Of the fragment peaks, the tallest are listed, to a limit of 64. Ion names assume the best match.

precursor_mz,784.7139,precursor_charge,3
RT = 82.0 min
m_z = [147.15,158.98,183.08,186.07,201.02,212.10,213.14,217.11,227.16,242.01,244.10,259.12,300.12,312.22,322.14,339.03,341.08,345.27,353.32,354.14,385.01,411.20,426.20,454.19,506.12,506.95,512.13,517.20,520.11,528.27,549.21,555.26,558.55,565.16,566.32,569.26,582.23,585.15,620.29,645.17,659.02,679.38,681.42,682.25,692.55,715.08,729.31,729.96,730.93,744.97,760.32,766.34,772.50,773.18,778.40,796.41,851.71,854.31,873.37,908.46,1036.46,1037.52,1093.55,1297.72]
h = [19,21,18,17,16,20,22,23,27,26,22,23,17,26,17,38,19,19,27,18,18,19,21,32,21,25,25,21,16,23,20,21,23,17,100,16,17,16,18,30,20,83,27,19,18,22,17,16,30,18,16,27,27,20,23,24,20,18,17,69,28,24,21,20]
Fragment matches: 212.10 (b(2)+); 322.14 (y(2)+); 341.08 (b(3)+); 426.20 (a(4)+ or y(7)++); 454.19 (b(4)+); 566.32 (y(4)+); 582.23 (b(5)+); 659.02 (b(13)++); 679.38 (y(5)+); 681.42 (b(6)+); 778.40 (b(7)-H2O+); 796.41 (b(7)+); 908.46 (y(8)+); 1036.46 (y(9)+); 1093.55 (y(10)+)
Best candidate: NPELQVDFGTGTGQGGDIPFRF - very high, 99%
Molecular formula: C105H154N28O34 | Monoisotopic mass: 2351.1182 Da | Precursor mass error: +0.7 ppm | Explained intensity: 33% | Backbone bonds with an ion: 12 of 21 | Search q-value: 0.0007 | Specificity: one end was not made by the enzyme

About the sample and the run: Protease: trypsin. Which fragmentation method? HCD. MS2 resolution: low (0.5 m/z tolerance).